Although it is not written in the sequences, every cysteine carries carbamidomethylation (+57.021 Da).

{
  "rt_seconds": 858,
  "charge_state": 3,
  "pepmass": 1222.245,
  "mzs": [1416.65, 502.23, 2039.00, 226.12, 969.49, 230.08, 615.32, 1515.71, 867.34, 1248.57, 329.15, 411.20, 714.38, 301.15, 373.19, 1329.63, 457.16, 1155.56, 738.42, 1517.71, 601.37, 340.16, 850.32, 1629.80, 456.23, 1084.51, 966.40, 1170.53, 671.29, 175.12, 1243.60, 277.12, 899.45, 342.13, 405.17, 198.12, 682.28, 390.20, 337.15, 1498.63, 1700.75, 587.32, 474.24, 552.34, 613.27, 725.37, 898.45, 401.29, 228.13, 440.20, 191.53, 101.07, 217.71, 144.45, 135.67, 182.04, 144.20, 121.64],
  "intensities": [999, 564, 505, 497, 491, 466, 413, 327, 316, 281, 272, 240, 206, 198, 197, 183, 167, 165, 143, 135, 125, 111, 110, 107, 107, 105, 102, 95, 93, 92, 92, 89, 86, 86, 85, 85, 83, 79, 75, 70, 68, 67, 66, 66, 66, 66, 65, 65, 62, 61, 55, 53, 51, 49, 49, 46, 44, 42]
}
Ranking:
- DGGVQPQFEIVPEDDPQNAIVSSSADACHAELLR, probability 90%
Elemental formula: C155H242N44O57S
Share of listed intensity explained: 74%
Bond coverage: 14 of 33
Observed mass: 3663.713 Da
Peak annotations: immonium Q 101.07, y1 175.12, QP-28 internal 198.12, QP internal 226.12, VQ internal 228.13, b3 230.08, FE internal 277.12, a4 301.15, b4 329.15, PQN internal 340.16, PED internal 342.13, PQF internal 373.19, FEI internal 390.20, y3 401.29, QFE internal 405.17, PQNA internal 411.20, PEDD internal 457.16, PQFE internal 502.23, y5 601.37, y11-17(2+) 613.27, PQFEI internal 615.32, PQFEIV internal 714.38, y6 738.42, y7 898.45, y8 969.49, y9 1084.51, y10 1155.56, y12 1329.63, y13 1416.65, y14 1515.71, y19 2039.00

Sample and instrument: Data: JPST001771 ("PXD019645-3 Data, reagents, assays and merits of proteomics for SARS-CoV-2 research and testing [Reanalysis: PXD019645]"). Experimental condition: material: cells. Protein cleavage by trypsin. For these measurements the instrument was Orbitrap Fusion Lumos.